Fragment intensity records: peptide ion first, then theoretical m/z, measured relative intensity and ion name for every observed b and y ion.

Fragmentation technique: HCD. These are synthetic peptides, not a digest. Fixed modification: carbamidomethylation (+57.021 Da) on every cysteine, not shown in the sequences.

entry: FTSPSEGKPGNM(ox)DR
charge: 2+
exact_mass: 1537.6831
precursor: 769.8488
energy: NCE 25
mz_values: [175.119,249.123,602.275,608.246,645.791,649.283,696.315,705.298,706.304,833.393,834.399,890.415,931.452,1019.457,1203.542,1290.574,1364.579]
intensity_values: [115,35,999,29,689,60,96,714,182,53,198,222,29,27,110,47,72]
annotation: ["y1+","b2+","y11++","y5+","y12++","b6+","y13++","y6+","b7+","y7+","b8+","y8+","b9+","y9+","y11+","y12+","b13+"]

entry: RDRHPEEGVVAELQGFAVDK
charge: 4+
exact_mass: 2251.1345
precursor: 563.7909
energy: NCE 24
mz_values: [147.113,262.140,361.208,382.701,416.214,432.245,439.243,459.229,489.231,538.765,539.609,558.617,579.314,588.299,623.818,631.318,636.335,688.339,731.383,744.881,764.394,808.911,837.421,877.478,1006.520]
intensity_values: [67,52,20,40,66,47,53,37,12,99,15,65,34,248,286,13,370,999,18,221,165,23,42,39,19]
annotation: ["y1+","y2+","y3+","y7++","b11+++","y4+","y8++","b12+++","b8++","b9++","b14+++","b15+++","y5+","b10++","b11++","b17+++","y6+","b12++","y14++","b13++","y7+","b14++","b15++","y8+","y9+"]

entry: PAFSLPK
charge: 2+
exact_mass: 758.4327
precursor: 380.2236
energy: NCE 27
mz_values: [147.113,169.097,244.166,316.166,357.250,403.198,444.282,516.282,591.350,613.334,662.387]
intensity_values: [129,450,999,87,70,158,133,97,669,14,836]
annotation: ["y1+","b2+","y2+","b3+","y3+","b4+","y4+","b5+","y5+","b6+","y6+"]

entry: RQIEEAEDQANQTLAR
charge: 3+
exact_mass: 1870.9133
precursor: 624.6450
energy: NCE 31
mz_values: [175.119,246.156,264.150,285.167,328.672,359.240,364.190,398.251,428.712,460.288,486.225,527.294,550.254,585.773,588.346,656.336,702.389,706.824,727.373,773.426,856.416,901.485,971.443,1016.512,1099.501,1145.555,1170.539,1284.582]
intensity_values: [231,269,26,67,57,246,84,243,75,523,111,309,30,153,380,848,999,43,837,732,673,153,500,177,160,35,97,51]
annotation: ["y1+","y2+","b4++","b2+","b5++","y3+","b6++","b3+","b7++","y4+","b8++","b4+","b9++","b10++","y5+","b5+","y6+","b12++","b6+","y7+","b7+","y8+","b8+","y9+","b9+","y10+","b10+","b11+"]

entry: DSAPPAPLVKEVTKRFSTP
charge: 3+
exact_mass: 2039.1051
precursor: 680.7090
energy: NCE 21
mz_values: [116.071,203.066,274.103,371.156,751.440,835.485,884.012,912.504,919.530,963.028,963.046]
intensity_values: [91,44,66,60,25,330,999,20,61,44,44]
annotation: ["y1+","b2+","b3+","b4+","y13++","y15++","y16++","b17++","y17++","b18++","y18++"]